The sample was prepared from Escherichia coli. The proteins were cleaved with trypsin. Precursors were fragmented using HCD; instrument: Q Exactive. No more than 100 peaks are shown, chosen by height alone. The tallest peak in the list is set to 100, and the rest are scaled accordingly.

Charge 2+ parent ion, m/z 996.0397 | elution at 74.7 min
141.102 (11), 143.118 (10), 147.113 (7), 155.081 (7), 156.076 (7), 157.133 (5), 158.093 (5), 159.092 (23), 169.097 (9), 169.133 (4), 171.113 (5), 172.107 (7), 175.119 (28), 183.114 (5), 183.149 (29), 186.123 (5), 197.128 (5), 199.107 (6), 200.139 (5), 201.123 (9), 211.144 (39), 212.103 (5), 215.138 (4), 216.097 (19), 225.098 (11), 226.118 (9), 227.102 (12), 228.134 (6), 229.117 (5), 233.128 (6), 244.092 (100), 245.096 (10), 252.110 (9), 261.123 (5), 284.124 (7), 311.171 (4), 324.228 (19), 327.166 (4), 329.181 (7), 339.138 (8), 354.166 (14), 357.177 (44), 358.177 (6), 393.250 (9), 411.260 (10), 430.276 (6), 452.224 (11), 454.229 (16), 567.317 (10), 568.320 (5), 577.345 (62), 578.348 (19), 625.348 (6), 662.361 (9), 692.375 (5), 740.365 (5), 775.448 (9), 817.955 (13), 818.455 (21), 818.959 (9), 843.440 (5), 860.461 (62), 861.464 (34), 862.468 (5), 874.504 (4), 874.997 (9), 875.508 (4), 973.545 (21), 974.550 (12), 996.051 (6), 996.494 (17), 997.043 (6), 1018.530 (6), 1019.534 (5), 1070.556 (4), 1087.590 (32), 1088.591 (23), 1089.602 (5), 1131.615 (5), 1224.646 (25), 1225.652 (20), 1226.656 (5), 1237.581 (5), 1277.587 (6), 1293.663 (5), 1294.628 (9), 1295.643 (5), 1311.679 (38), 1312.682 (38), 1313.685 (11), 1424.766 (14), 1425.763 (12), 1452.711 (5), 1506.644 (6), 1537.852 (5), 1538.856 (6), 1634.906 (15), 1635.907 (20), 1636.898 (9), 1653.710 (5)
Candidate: [+57.0215]-ADLPLLSHNLPADFAALR
ID confidence: 75%
Close rivals: something else - 25%
Neutral mass: 1990.065 Da
Identified fragments: 141.102 internal PA-CO, 158.093 y1-NH3, 169.097 internal PA, 175.119 y1, 183.114 internal LS-H2O, 183.149 internal LP-CO, 200.139 internal NL-CO, 201.123 internal LS, 211.144 internal LP, 216.097 a2, 225.098 internal SH, 228.134 internal NL, 229.117 internal DL, 244.092 b2, 245.096 b2 M+1, 252.110 internal HN, 284.124 internal PAD, 324.228 internal LPL, 329.181 a3, 339.138 internal SHN, 357.177 b3, 358.177 b3 M+1, 411.260 internal PLLS, 430.276 y4, 452.224 internal LSHN, 454.229 b4, 567.317 b5, 568.320 b5 M+1, 577.345 y5, 578.348 y5 M+1, 662.361 internal PLLSHN, 692.375 y6, 817.955 y15²⁺, 818.455 y15²⁺ M+1, 818.959 y15²⁺ M+2, 843.440 y8-NH3, 860.461 y8, 861.464 y8 M+1, 862.468 y8 M+2, 874.504 y16²⁺, 973.545 y9, 974.550 y9 M+1, 1018.530 b9, 1019.534 b9 M+1, 1070.556 y10-NH3, 1087.590 y10, 1088.591 y10 M+1, 1089.602 y10 M+2, 1131.615 b10, 1224.646 y11, 1225.652 y11 M+1, 1226.656 y11 M+2, 1293.663 y12-H2O, 1311.679 y12, 1312.682 y12 M+1, 1313.685 y12 M+2, 1424.766 y13, 1425.763 y13 M+1, 1537.852 y14, 1538.856 y14 M+1, 1634.906 y15, 1635.907 y15 M+1, 1636.898 y15 M+2